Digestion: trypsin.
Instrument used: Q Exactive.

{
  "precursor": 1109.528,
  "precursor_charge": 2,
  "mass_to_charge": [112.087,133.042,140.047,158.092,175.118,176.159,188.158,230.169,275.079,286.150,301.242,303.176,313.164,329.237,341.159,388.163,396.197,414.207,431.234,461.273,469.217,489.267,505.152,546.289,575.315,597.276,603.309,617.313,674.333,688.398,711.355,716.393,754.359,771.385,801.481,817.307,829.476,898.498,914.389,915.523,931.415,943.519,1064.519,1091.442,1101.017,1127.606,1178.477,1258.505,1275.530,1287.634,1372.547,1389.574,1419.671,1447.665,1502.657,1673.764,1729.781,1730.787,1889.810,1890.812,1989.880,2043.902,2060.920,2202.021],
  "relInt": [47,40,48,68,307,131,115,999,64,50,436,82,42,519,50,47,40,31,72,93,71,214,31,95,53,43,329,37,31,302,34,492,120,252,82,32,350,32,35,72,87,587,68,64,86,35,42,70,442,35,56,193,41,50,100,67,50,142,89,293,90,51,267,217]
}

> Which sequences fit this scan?
1) (tmt)-VC(cam)GGLLNPSC(cam)C(cam)PGWQQR | 0.99

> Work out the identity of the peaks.
* 230.169 = tag ion
* 943.519 = b7
* 329.237 = b1
* 716.393 = b5
* 1275.530 = y10
* 301.242 = a1
* 829.476 = b6
* 603.309 = b4
* 175.118 = y1
* 688.398 = a5
* 771.385 = y6
* 489.267 = b2
* 1389.574 = y11
* 754.359 = y6-NH3
* 1502.657 = y12
* 546.289 = b3
* 461.273 = a2
* 1889.810 = y16
* 931.415 = y7
* 1101.017 = p-NH3^2
* 303.176 = y2
* 801.481 = a6
* 431.234 = y3
* 915.523 = a7
* 469.217 = int PGWQ
* 1258.505 = y10-NH3
* 158.092 = y1-NH3
* 1091.442 = y8
* 275.079 = int C(cam)GG
* 1372.547 = y11-NH3
* 575.315 = a4
* 1729.781 = y15
* 1447.665 = b11
* 341.159 = int PGW
* 286.150 = y2-NH3
* 112.087 = imm R-NH3
* 388.163 = int C(cam)GGL
* 597.276 = int PGWQQ
* 1178.477 = y9
* 1419.671 = a11
* 133.042 = imm C(cam)
* 617.313 = y4
* 1127.606 = b9
* 1287.634 = b10
* 914.389 = y7-NH3
* 505.152 = int PSC(cam)C(cam)
* 674.333 = y5
* 414.207 = y3-NH3